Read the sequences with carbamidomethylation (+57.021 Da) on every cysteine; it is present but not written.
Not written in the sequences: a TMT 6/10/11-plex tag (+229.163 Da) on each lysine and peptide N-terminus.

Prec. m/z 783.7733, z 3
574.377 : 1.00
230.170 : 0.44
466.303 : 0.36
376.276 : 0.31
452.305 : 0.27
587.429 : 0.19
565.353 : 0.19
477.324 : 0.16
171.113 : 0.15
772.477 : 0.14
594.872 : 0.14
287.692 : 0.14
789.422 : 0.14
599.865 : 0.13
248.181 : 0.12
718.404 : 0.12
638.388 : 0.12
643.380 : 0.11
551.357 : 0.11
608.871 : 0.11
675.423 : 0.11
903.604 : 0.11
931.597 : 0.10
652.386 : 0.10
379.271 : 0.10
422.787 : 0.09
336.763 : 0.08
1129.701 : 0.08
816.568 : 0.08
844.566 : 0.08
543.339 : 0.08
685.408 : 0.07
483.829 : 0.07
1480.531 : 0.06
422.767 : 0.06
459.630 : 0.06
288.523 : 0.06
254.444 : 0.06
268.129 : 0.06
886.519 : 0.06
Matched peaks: 376.276: y1, 477.324: y2, 574.377: y3, 287.692: y3++, 675.423: y4, 772.477: y5, 886.519: y6, 587.429: b1, 379.271: b3++, 844.566: b4, 422.787: b4++, 931.597: b5, 466.303: b5++, 1129.701: b7, 565.353: b7++, 608.871: b8++, 652.386: b9++, 789.422: b11++, 599.865: b8-H2O++, 643.380: b9-H2O++, 816.568: a4, 903.604: a5, 171.113: LG internal, 230.170: intact tag
Matches:
1. KLGSSPTSSCNPTPTK (very high, 99%)
Modified residues: only the fixed ones | Molecular formula: C92[13C]12H176N23[15N]3O32S | Matched intensity: 74% | Bonds covered: 13 of 15 | Protein's organism: Rattus norvegicus

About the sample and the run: Taxon: Rattus norvegicus. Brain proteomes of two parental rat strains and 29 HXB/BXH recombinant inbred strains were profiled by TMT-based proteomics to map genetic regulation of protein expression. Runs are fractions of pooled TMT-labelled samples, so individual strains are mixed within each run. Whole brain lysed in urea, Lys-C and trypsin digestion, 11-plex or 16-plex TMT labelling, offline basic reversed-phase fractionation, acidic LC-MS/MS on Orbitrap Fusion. Digestion: trypsin. Fragmentation by HCD; spectra measured on Orbitrap Fusion.